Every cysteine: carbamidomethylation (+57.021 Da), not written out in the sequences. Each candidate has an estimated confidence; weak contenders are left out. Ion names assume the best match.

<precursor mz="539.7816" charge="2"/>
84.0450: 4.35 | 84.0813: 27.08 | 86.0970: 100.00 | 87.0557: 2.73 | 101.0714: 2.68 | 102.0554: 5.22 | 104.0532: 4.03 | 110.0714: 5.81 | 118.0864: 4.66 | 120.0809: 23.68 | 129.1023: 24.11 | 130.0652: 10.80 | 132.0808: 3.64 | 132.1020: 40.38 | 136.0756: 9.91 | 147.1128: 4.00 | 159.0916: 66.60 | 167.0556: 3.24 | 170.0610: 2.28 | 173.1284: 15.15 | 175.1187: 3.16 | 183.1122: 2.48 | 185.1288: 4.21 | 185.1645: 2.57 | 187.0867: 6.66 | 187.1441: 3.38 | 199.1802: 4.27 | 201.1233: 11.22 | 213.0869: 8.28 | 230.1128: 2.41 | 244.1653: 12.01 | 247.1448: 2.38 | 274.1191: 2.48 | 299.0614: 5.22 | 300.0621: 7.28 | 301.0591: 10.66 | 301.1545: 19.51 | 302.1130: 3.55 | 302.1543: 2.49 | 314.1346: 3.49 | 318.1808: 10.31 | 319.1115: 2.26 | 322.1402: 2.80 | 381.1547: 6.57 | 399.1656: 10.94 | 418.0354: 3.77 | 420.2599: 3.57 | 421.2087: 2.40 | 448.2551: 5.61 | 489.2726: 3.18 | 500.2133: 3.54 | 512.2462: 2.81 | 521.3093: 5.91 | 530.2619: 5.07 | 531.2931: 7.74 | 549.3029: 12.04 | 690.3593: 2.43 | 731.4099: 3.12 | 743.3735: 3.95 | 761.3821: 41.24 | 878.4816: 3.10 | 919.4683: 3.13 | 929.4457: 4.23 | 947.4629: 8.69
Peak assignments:
84.0813: immonium K-NH3
86.0970: immonium L/I
132.1020: y1
136.0756: immonium Y
159.0916: immonium W
213.0869: int. PD
274.1191: int. DW-CO
302.1130: int. DW
314.1346: int. TPD
318.1808: y2
322.1402: int. GYT
399.1656: int. PDW
420.2599: a4
421.2087: int. VGYT
448.2551: b4
500.2133: int. TPDW
512.2462: y4-H2O
521.3093: a5
530.2619: y4
531.2931: b5-H2O
549.3029: b5
743.3735: b7-H2O
761.3821: b7
919.4683: a8
929.4457: b8-H2O
947.4629: b8
Possible identities: {"KVGYTPDWI": "98%"}
Formula: C52H75N11O14; Monoisotopic mass: 1077.5495 Da; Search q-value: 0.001; Termini: one end was not made by the enzyme; Order not shown by the fragments: K1-Y4, P6-D7

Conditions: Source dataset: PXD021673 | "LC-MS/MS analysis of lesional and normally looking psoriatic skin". Derived from Homo sapiens. The sample: material: healthy skin; clinical group: healthy volunteer. The peptides result from digestion with trypsin. Instrument: Q Exactive (fragmentation by HCD).